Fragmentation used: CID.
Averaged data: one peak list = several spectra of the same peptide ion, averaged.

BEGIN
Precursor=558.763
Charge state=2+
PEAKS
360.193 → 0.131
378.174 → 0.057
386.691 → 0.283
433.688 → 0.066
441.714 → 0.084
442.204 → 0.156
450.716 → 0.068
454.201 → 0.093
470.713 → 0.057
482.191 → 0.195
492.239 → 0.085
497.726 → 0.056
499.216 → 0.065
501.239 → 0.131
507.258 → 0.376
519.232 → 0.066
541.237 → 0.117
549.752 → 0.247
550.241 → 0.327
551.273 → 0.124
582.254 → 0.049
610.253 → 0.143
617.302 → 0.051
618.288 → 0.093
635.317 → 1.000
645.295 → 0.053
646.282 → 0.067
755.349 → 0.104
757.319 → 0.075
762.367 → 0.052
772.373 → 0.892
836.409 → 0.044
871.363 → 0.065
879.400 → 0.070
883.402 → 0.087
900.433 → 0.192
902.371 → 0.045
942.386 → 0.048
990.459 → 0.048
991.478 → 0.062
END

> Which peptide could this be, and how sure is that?
DTQHQFNAR
P(correct): 99%

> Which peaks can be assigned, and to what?
360.19 -> y3, 378.17 -> y6-NH3 2+, 386.69 -> y6 2+, 442.20 -> y7-NH3 2+, 450.72 -> y7 2+, 454.20 -> a4, 482.19 -> b4, 492.24 -> y8-H2O 2+, 501.24 -> y8 2+, 507.26 -> y4, 541.24 -> int QHQF, 549.75 -> prec-H2O 2+, 550.24 -> prec-NH3 2+, 582.25 -> a5, 610.25 -> b5, 618.29 -> y5-NH3, 635.32 -> y5, 755.35 -> y6-NH3, 757.32 -> b6, 772.37 -> y6, 871.36 -> b7, 883.40 -> y7-NH3, 900.43 -> y7, 942.39 -> b8

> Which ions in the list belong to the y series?
y3, y4, y5, y6, y7 and y8.

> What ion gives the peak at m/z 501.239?
m/z 501.239 is labelled y8 2+, which refers to the last 8 residues (TQHQFNAR), charge 2+.